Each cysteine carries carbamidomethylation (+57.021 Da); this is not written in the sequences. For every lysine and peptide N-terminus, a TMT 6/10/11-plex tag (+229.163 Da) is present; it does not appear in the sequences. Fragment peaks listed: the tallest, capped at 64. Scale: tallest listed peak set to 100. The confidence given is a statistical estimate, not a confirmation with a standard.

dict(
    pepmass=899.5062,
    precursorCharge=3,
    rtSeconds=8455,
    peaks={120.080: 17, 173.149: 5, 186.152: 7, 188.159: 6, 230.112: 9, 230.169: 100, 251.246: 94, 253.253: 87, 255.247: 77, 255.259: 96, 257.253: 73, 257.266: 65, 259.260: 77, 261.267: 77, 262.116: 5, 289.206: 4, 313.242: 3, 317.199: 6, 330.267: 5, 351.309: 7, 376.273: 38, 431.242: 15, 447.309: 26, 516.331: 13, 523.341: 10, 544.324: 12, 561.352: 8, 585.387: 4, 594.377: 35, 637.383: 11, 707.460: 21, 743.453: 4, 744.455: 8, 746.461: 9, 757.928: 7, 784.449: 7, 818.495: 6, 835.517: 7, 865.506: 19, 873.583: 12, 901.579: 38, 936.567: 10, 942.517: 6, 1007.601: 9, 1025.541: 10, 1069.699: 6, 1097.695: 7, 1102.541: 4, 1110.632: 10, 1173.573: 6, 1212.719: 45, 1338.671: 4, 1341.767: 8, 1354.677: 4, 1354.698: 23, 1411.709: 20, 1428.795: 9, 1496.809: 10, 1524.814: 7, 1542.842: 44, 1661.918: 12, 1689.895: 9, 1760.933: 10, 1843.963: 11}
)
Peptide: SNIKPVDESNFATQLFAK (prob. 0.99)
Modified residues: only the fixed ones; Calculated mass: 2695.5154 Da; Precursor mass error: -6.9 ppm; Explained intensity: 37%; Cleavages seen: 16 of 17; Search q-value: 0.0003; From protein: Nuclear pore complex protein Nup210 (MGAL_10B008439, A0A8B6F7I0); Protein positions: 1205-1222; Taxon: Mytilus galloprovincialis; Precursor neutral mass: 2695.497 Da; Stretches of unproven order: P5-V6
Ions assigned: 120.080 = Imm-F, 230.169 = tag ion, 289.206 = a1, 317.199 = b1, 376.273 = y1, 431.242 = b2, 447.309 = y2, 516.331 = a3, 544.324 = b3, 585.387 = int(NIK), 594.377 = y3, 707.460 = y4, 818.495 = y5-NH3, 835.517 = y5, 873.583 = a4, 901.579 = b4, 936.567 = y6, 1007.601 = y7, 1069.699 = a6, 1097.695 = b6, 1212.719 = b7, 1341.767 = b8, 1428.795 = b9, 1542.842 = b10, 1661.918 = a11, 1689.895 = b11, 1760.933 = b12
Probably co-isolated: YKDCLTDGLACGTFNFK, charge 3, m/z 899.80; its peaks: 523.341 = y2, 637.383 = y3, 784.449 = y4, 865.506 = b3, 942.517 = y6, 1025.541 = b4, 1102.541 = y7, 1354.698 = b7, 1411.709 = b8

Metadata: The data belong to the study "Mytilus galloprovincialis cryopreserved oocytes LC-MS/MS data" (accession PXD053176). The biological source of the sample is Mytilus galloprovincialis. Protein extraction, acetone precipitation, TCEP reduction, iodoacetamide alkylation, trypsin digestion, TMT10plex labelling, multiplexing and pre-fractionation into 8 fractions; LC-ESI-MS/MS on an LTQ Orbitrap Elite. Sample details: material: oocytes; multiplexed conditions: seawater control, DMSO 1.5 M, ethylene glycol 1.5 M, each cryoprotectant with flash freezing or monitored slow freezing; fraction: 7. Digestion: trypsin. MS instrument: LTQ Orbitrap Elite.